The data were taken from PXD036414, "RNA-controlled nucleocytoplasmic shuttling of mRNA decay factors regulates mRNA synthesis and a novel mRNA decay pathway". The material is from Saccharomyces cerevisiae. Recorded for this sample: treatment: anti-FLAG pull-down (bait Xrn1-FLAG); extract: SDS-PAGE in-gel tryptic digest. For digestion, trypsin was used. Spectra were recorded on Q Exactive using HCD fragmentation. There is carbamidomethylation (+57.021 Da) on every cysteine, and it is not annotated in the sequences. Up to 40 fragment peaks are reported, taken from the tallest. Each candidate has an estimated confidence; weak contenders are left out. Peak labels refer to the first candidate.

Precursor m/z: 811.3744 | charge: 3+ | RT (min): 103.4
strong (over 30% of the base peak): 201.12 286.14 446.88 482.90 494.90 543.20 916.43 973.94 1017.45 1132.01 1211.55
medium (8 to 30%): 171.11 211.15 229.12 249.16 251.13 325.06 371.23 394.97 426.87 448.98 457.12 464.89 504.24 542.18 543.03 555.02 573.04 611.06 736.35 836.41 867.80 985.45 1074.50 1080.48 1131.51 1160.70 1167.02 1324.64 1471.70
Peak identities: 836.41 (y7), 1080.48 (y9 +DE), 1211.55 (y10 +M), 1324.64 (y11 +I), 1471.70 (y12 +F), 736.35 (y12²⁺), 916.43 (y15²⁺ +CSL), 973.94 (y16²⁺ +D), 1017.45 (y17²⁺ +S), 1131.51 (y19²⁺ +DL), 1167.02 (y20²⁺ +A), 171.11 (b2 +VA), 286.14 (b3 +D), 985.45 (y17-CH4SO²⁺), 1132.01 (y19²⁺ 13C)
Candidate: VADLSDCSLFIMDEADKM[Oxidation]LSR (prob. 0.90); else VADLSDCSLFIM[Oxidation]DEADKMLSR (prob. 0.10)
Localization is not certain.
PTMs: oxidation on M18; Formula: C101H166N26O37S3; Monoisotopic mass: 2431.1069 Da; Precursor mass error: -2.3 ppm; Matched intensity: 47%; Bond coverage: 11 of 20; Observed mass: 2431.101 Da; Stretches of unproven order: C7-L9, D13-E14, A15-R21